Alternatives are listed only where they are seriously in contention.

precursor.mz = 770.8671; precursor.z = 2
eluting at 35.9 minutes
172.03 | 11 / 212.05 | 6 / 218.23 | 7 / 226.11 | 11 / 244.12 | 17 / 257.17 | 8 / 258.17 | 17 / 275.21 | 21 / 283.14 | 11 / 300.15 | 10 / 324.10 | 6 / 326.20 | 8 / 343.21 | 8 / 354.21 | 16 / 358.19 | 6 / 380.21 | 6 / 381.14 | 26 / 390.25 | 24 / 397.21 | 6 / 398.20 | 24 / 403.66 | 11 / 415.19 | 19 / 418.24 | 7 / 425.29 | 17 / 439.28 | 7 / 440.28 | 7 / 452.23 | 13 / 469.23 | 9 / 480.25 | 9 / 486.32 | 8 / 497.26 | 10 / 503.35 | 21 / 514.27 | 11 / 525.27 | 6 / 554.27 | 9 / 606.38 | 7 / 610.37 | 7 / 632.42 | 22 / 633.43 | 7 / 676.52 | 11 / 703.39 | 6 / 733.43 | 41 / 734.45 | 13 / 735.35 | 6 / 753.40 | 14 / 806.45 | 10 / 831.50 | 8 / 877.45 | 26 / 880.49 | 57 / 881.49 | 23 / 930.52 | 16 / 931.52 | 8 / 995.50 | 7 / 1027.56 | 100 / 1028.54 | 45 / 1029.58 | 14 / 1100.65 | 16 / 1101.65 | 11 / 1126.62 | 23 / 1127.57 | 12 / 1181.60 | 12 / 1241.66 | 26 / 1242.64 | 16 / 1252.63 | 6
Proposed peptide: GNQDVFFTELDQK 99%
Molecular formula: C68H101N17O24
Mass error: -0.6 ppm
Matched intensity: 61%
Backbone bonds with an ion: 10 of 12
Neutral mass: 1539.720 Da
Order taken from the database: G1-N2, Q12-K13
Assignments:
172.03 | 11 b2 / 212.05 | 6 unknown / 218.23 | 7 unknown / 226.11 | 11 unknown / 244.12 | 17 unknown / 257.17 | 8 y2-H2O / 258.17 | 17 y2-NH3 / 275.21 | 21 y2 / 283.14 | 11 b3-NH3 / 300.15 | 10 b3 / 324.10 | 6 unknown / 326.20 | 8 unknown / 343.21 | 8 unknown / 354.21 | 16 unknown / 358.19 | 6 y6-H2O^2 / 380.21 | 6 unknown / 381.14 | 26 unknown / 390.25 | 24 y3 / 397.21 | 6 b4-H2O / 398.20 | 24 b4-NH3 / 403.66 | 11 unknown / 415.19 | 19 b4 / 418.24 | 7 unknown / 425.29 | 17 unknown / 439.28 | 7 unknown / 440.28 | 7 unknown / 452.23 | 13 unknown / 469.23 | 9 unknown / 480.25 | 9 unknown / 486.32 | 8 a5 or y4-NH3 / 497.26 | 10 b5-NH3 / 503.35 | 21 y4 / 514.27 | 11 b5 / 525.27 | 6 unknown / 554.27 | 9 unknown / 606.38 | 7 unknown / 610.37 | 7 unknown / 632.42 | 22 y5 / 633.43 | 7 unknown / 676.52 | 11 y11-H2O^2 / 703.39 | 6 unknown / 733.43 | 41 y6 / 734.45 | 13 y6 iso1 / 735.35 | 6 unknown / 753.40 | 14 unknown / 806.45 | 10 unknown / 831.50 | 8 unknown / 877.45 | 26 unknown / 880.49 | 57 y7 / 881.49 | 23 y7 iso1 / 930.52 | 16 unknown / 931.52 | 8 unknown / 995.50 | 7 unknown / 1027.56 | 100 y8 / 1028.54 | 45 y8 iso1 / 1029.58 | 14 unknown / 1100.65 | 16 unknown / 1101.65 | 11 unknown / 1126.62 | 23 y9 / 1127.57 | 12 y9 iso1 / 1181.60 | 12 unknown / 1241.66 | 26 y10 / 1242.64 | 16 y10 iso1 / 1252.63 | 6 unknown

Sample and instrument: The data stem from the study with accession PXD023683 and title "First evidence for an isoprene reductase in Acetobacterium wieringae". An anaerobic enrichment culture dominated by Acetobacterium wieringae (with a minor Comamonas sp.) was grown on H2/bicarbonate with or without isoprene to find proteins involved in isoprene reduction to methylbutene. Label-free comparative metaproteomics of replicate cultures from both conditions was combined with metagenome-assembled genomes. The sample: organism: enrichment culture (Acetobacterium wieringae and Comamonas sp.); material: cells; medium: H2/bicarbonate minimal medium; treatment: no isoprene; time: 10 days. Digestion: trypsin. Instrument: Orbitrap Fusion Lumos, HCD. Fragment tolerance: 0.5 m/z.